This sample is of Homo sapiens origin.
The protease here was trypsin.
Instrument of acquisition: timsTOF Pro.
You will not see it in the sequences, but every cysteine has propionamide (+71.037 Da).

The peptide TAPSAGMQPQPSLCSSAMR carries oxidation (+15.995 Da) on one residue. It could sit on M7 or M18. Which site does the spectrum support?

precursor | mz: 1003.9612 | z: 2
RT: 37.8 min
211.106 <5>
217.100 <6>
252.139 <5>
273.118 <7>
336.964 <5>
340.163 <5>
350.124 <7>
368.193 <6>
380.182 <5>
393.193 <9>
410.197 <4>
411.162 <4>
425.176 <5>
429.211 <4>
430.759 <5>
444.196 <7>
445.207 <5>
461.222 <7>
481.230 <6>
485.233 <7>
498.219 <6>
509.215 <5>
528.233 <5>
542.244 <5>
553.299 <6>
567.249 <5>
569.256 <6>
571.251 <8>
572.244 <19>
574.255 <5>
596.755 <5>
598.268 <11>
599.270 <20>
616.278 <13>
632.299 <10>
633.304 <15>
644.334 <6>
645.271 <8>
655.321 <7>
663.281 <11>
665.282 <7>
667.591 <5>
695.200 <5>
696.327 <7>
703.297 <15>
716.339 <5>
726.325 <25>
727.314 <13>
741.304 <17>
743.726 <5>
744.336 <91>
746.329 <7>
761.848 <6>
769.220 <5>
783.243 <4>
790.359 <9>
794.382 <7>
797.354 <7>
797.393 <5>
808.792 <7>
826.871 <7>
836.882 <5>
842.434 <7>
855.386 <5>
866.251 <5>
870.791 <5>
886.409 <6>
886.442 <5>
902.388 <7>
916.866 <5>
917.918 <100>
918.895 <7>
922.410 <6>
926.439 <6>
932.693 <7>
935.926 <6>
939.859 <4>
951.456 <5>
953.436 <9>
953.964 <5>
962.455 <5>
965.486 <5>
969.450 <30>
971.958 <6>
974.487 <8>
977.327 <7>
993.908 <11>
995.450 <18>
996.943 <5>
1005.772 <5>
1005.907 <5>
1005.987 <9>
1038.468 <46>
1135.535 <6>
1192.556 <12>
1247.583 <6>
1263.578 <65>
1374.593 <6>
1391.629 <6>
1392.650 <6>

Localized to M18: TAPSAGMQPQPSLCSSAM[Oxidation]R. Modification at M18 explains b8+ at 744.336, y9+ at 1038.468 and y11+ at 1263.578; modification at M7 does not.

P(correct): 99%
Ions assigned: 252.14 b3-H2O+, 393.19 y3+, 444.20 internal PSAGM, 485.23 b6+, 567.25 y5+, 598.27 b7-H2O+, 616.28 b7+, 632.30 y11++, 696.33 y12++, 716.34 a8+, 726.33 b8-H2O+, 727.31 b8-NH3+, 741.30 y6+, 744.34 b8+, 761.85 y13++, 790.36 y14++, 917.92 y17++, 953.44 y18++, 969.45 b10+, 971.96 p-CH4SO++, 995.45 p-NH3++, 1038.47 y9+, 1135.54 b12-H2O+, 1263.58 y11+, 1391.63 y12+